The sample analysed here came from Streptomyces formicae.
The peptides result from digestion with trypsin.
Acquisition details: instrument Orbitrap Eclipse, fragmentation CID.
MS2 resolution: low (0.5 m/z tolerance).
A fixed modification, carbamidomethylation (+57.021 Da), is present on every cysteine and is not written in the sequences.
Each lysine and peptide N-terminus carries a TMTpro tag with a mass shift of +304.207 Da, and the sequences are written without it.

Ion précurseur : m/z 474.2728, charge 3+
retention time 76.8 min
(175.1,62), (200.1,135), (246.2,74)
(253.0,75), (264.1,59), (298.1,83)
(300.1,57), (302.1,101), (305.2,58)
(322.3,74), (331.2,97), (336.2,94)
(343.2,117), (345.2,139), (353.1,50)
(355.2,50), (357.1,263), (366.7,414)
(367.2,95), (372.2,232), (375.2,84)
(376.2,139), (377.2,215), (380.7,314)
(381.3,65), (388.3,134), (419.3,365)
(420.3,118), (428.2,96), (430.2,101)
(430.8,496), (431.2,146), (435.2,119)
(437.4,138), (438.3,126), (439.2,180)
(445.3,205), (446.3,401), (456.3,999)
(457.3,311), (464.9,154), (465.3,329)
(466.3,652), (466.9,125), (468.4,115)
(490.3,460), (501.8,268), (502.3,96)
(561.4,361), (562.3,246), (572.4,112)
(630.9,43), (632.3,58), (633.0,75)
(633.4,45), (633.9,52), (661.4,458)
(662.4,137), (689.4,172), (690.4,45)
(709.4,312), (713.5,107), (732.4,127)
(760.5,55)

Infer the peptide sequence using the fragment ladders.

For precursor m/z 474.2728 and charge 3+: neutral mass 1419.797 Da.

y ladder as read from the C-terminus, with water plus a proton (19.018) as the base:
y1 175.1: +156.1 = R
y2 322.3: +147.2 = F
y3 419.3: +97.0 = P
y4 490.3: +71.0 = A
y5 561.4: +71.1 = A
y6 689.4: +128.0 = Q
y7 760.5: +71.1 = A
Remainder from the last y ion to MH+: 660.3 = an unread stretch

Starting from a proton (1.007), the b series reads from the N-terminus:
b(n) 661.4: +660.4 = an unread stretch
b(n) 732.4: +71.0 = A

Partial sequence: (660.4 Da)AQAAPFR.

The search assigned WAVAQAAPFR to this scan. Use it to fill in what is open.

660.4 Da is [+304.2071]-WAV, whose residues add up to 660.392.
Whole peptide: calculated 1419.795 Da, measured 1419.797.

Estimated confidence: very high, 99%
Peak identities: 175.1 (y1), 322.3 (y2), 419.3 (y3), 490.3 (y4), 561.4 (y5), 689.4 (y6), 345.2 (y6++), 760.5 (y7), 380.7 (y7++), 430.2 (y8++), 661.4 (b3), 732.4 (b4), 431.2 (b5++), 501.8 (b7++), 305.2 (y2-NH3), 468.4 (p-H2O+++), 420.3 (y3 isotope), 662.4 (b3 isotope), 690.4 (y6 isotope)